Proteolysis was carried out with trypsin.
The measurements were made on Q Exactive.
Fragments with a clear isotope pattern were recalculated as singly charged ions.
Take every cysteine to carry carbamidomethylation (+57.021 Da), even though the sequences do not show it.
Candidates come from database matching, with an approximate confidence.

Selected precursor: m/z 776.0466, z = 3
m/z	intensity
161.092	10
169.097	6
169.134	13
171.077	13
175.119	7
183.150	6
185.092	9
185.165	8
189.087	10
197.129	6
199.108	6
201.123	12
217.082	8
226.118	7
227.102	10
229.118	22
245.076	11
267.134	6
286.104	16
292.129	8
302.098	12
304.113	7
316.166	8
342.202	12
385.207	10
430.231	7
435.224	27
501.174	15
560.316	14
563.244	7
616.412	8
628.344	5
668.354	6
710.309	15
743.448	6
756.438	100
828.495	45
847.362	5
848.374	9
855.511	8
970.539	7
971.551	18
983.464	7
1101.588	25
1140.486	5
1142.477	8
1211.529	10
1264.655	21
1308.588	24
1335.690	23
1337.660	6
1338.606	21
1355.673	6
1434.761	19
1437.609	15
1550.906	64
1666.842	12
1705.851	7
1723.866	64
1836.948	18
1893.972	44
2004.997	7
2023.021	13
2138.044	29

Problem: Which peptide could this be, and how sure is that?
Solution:
* STDEGLGTMVAYGTDPDRLSLK, confident

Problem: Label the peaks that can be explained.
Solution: 616.412 [y5] | 828.495 [y7 +PD] | 1101.588 [y10 +GTD] | 1264.655 [y11 +Y] | 1335.690 [y12 +A] | 668.354 [y12(2+)] | 1434.761 [y13 +V] | 1666.842 [y15 +TM] | 1723.866 [y16 +G] | 1836.948 [y17 +L] | 1893.972 [y18 +G] | 2023.021 [y19 +E] | 2138.044 [y20 +D] | 189.087 [b2 +ST] | 304.113 [b3 +D] | 1705.851 [y16-18] | 2004.997 [y19-18] | 171.077 [b2-18] | 286.104 [b3-18] | 161.092 [a2] | 201.123 [internal LS] | 217.082 [internal TD] | 245.076 [internal DE] | 292.129 [internal AYG] | 302.098 [internal DEG]